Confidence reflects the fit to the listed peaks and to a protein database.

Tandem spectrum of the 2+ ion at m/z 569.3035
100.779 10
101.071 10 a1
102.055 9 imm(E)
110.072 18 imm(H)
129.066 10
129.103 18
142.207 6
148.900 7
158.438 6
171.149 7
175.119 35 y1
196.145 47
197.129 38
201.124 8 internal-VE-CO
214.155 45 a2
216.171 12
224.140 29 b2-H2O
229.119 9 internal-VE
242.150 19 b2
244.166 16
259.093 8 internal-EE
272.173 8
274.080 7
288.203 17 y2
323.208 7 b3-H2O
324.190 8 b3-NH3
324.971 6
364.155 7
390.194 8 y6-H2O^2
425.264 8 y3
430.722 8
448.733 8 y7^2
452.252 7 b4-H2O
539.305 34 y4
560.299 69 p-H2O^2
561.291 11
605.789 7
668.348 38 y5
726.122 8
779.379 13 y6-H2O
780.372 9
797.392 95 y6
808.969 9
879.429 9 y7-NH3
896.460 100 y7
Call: QLVEENHLR
Certainty: almost certain
Formula: C48H80N16O16
Mass error: -1.2 ppm
Explained intensity: 71%
Bonds covered: 7 of 8
Protein: Isocitrate dehydrogenase [NADP] 2 (icd-2, O53611)
Position in protein: 595-603
Precursor neutral mass: 1136.592 Da
Residues the ladder does not order: Q1-L2

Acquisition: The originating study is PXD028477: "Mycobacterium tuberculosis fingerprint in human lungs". Organisms in this study: Homo sapiens and Mycobacterium tuberculosis H37Rv. Conditions of this sample: material: exhaled breath condensate; extract: total protein, trypsin digest. The digestion used trypsin. Instrument for these spectra: Q Exactive HF-X.